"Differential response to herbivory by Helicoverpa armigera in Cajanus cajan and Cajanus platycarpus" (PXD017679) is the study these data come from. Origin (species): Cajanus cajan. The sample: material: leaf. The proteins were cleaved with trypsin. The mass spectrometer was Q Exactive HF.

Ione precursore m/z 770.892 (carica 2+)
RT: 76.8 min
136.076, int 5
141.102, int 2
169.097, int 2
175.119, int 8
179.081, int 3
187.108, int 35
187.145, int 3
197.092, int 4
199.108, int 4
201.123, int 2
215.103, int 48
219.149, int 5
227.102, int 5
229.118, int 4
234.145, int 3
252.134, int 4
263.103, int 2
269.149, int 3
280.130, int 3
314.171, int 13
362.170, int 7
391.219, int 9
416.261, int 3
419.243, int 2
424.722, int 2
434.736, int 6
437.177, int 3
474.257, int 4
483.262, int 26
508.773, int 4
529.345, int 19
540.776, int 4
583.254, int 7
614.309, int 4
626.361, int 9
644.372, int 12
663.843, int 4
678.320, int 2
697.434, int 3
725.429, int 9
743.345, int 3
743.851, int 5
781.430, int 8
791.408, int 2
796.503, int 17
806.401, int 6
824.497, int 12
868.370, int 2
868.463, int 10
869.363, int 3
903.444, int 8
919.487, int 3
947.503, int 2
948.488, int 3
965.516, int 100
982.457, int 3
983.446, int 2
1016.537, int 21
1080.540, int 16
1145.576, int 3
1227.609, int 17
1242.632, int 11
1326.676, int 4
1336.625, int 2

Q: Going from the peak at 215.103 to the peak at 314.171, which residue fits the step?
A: Subtraction gives 99.068, which matches the residue mass of valine (V) (99.068).

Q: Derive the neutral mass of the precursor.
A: (m/z − 1.00728) × 2 = 1539.769 Da.

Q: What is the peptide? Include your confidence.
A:
1. DVVFDPSHDLQLR (99%)

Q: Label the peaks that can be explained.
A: 175.119 [y1], 416.261 [y3], 529.345 [y4], 644.372 [y5], 781.430 [y6], 391.219 [y6^2+], 868.463 [y7], 434.736 [y7^2+], 965.516 [y8], 483.262 [y8^2+], 1080.540 [y9], 540.776 [y9^2+], 1227.609 [y10], 614.309 [y10^2+], 1326.676 [y11], 663.843 [y11^2+], 215.103 [b2], 314.171 [b3], 626.361 [y5-18], 947.503 [y8-18], 948.488 [y8-17], 474.257 [y8-18^2+], 197.092 [b2-18], 187.108 [a2], 201.123 [internal DL-28], 229.118 [internal DL], 263.103 [internal FD], 362.170 [internal VFD], 437.177 [internal DPSH], 678.320 [internal PSHDLQ]